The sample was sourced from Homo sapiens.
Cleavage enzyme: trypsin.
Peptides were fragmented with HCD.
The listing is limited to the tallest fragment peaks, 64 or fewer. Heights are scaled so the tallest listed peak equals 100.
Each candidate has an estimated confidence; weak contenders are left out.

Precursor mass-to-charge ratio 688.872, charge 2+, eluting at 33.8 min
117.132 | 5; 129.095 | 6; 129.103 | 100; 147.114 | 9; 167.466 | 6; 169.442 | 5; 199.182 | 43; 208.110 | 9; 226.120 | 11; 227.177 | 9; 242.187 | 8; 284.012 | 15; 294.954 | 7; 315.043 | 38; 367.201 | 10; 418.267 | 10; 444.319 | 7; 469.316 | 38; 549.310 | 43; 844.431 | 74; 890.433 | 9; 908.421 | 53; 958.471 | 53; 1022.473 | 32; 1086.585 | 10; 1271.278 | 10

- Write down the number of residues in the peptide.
  Peptide length = 12 residues.

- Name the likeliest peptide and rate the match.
  IIKNPM[Oxidation]DMGTIK, high, 95%

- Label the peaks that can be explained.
  y1-H2O 129.103, y1 147.114, a2 199.182, b2 227.177, y2-H2O 242.187, y4 418.267, b4 469.316, y5 549.310, y8-CH4SO 844.431, y8 908.421, y9-CH4SO 958.471, y9 1022.473

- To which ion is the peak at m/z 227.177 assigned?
  m/z 227.177 is due to b2, that is, the first 2 residues (II), charge 1+.

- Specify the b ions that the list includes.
  b2 and b4.